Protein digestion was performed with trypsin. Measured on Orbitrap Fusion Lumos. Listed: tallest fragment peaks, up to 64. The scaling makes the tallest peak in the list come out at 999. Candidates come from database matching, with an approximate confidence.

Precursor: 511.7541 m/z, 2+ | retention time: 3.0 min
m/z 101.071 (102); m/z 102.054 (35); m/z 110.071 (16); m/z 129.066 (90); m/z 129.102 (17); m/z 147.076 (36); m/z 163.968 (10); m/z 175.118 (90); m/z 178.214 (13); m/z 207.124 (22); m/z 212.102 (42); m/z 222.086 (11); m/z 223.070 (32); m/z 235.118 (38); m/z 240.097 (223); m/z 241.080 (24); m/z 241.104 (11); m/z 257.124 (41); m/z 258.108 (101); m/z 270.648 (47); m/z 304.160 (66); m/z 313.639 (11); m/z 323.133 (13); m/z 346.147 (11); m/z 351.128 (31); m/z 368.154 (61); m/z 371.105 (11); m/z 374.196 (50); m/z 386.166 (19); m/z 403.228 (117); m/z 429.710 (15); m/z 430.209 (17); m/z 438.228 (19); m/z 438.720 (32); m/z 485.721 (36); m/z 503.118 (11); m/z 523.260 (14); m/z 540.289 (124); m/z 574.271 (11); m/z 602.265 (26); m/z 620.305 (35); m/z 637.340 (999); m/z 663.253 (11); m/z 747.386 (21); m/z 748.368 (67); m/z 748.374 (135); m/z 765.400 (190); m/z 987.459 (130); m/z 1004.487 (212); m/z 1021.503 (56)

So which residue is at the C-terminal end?
Arginine, symbol R.

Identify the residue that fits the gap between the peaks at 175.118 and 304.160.
The difference is 129.042, which corresponds to glutamate (E), residue mass 129.043.

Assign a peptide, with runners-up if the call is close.
EQQPHVER, probability 99%

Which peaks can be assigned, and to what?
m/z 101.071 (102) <Imm-Q>; m/z 102.054 (35) <a1>; m/z 110.071 (16) <Imm-H>; m/z 129.066 (90) <none>; m/z 129.102 (17) <none>; m/z 147.076 (36) <none>; m/z 163.968 (10) <none>; m/z 175.118 (90) <y1>; m/z 178.214 (13) <none>; m/z 207.124 (22) <internal PH-CO>; m/z 212.102 (42) <none>; m/z 222.086 (11) <none>; m/z 223.070 (32) <none>; m/z 235.118 (38) <internal PH>; m/z 240.097 (223) <b2-H2O>; m/z 241.080 (24) <b2-NH3>; m/z 241.104 (11) <none>; m/z 257.124 (41) <internal QQ>; m/z 258.108 (101) <b2>; m/z 270.648 (47) <y4++>; m/z 304.160 (66) <y2>; m/z 313.639 (11) <none>; m/z 323.133 (13) <none>; m/z 346.147 (11) <none>; m/z 351.128 (31) <none>; m/z 368.154 (61) <b3-H2O>; m/z 371.105 (11) <none>; m/z 374.196 (50) <y6-H2O++>; m/z 386.166 (19) <b3>; m/z 403.228 (117) <y3>; m/z 429.710 (15) <none>; m/z 430.209 (17) <none>; m/z 438.228 (19) <y7-H2O++>; m/z 438.720 (32) <y7-NH3++>; m/z 485.721 (36) <none>; m/z 503.118 (11) <none>; m/z 523.260 (14) <y4-NH3>; m/z 540.289 (124) <y4>; m/z 574.271 (11) <none>; m/z 602.265 (26) <b5-H2O>; m/z 620.305 (35) <none>; m/z 637.340 (999) <y5>; m/z 663.253 (11) <none>; m/z 747.386 (21) <y6-H2O>; m/z 748.368 (67) <none>; m/z 748.374 (135) <y6-NH3>; m/z 765.400 (190) <y6>; m/z 987.459 (130) <none>; m/z 1004.487 (212) <none>; m/z 1021.503 (56) <none>

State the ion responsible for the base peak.
You are looking at y5 at m/z 637.340, which corresponds to the last 5 residues (PHVER), charge 1+.

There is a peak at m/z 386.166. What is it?
At m/z 386.166 the ion is b3, which denotes the first 3 residues (EQQ), charge 1+.

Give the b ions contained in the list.
b2 and b3.